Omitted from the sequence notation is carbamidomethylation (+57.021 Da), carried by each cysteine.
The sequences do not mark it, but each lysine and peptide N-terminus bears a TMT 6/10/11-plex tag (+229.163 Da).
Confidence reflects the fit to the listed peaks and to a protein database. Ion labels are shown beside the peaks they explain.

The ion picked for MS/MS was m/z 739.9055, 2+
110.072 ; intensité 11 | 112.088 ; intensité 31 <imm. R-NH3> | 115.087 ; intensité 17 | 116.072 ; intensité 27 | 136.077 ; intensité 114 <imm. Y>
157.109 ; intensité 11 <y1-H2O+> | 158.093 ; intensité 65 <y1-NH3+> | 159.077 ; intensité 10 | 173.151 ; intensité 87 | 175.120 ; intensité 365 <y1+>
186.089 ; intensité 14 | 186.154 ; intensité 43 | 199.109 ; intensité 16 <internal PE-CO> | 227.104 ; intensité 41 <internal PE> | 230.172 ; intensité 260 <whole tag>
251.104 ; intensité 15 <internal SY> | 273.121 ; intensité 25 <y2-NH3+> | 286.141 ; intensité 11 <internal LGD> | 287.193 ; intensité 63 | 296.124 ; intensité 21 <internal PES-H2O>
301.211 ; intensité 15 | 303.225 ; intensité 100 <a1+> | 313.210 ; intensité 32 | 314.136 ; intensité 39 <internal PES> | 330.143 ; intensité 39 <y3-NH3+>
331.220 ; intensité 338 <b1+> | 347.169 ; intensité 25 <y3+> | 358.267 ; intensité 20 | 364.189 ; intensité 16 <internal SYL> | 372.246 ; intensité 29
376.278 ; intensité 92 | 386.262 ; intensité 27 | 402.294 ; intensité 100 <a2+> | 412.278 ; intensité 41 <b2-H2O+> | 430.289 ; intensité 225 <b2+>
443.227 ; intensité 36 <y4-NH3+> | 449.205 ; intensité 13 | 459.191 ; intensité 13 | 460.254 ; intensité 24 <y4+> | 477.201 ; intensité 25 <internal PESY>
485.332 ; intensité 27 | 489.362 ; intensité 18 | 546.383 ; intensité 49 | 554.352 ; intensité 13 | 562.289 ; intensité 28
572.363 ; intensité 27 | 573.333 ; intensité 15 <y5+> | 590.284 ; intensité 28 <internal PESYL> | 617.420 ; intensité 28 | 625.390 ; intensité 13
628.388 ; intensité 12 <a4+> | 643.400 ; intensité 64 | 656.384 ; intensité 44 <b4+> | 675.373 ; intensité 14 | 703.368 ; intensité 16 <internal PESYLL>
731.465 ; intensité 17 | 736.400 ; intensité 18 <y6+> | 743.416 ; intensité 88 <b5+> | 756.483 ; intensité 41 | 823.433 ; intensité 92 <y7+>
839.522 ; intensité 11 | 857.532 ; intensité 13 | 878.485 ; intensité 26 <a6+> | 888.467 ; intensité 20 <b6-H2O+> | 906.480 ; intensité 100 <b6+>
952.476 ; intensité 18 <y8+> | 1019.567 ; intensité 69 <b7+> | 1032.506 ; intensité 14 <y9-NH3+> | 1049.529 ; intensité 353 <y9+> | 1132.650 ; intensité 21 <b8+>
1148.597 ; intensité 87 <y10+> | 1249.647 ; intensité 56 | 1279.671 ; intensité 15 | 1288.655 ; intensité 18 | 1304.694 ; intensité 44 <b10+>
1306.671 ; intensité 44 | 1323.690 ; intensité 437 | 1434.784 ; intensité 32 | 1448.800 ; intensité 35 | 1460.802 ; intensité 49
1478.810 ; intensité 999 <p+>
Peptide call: TVPESYLLGDR
Est. probability: 0.99
Other candidates: nothing close
Molecular formula: C63[13C]4H108N15[15N]O21
Precursor mass error: -1.0 ppm
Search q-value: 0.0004
Protein's organism: Cupriavidus necator
Precursor neutral mass: 1477.796 Da

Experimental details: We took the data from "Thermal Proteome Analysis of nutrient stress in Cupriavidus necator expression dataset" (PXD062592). The sample was taken from Cupriavidus necator H16. Recorded for this sample: strain: H16; material: cells. The peptides come from proteins digested with trypsin. The instrument in this experiment was Q Exactive. Charge deconvolution was applied to those fragments whose charge was readable.